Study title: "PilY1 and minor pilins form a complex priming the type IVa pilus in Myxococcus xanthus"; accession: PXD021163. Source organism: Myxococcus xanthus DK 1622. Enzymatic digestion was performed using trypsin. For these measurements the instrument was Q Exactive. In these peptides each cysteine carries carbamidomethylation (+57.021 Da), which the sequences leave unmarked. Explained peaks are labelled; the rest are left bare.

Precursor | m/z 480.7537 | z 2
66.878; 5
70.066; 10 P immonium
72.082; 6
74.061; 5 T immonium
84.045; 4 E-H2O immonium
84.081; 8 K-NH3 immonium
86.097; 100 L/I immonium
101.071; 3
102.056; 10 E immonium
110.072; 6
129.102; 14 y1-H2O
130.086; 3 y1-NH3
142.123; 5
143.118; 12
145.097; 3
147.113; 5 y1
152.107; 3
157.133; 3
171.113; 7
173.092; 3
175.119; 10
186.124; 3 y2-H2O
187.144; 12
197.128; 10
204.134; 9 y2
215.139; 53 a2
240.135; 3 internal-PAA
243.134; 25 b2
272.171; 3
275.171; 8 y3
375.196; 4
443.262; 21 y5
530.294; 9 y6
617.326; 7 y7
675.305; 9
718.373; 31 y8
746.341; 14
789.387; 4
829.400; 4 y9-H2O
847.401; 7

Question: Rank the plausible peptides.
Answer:
- LETSSPAAGK (prob. 0.99)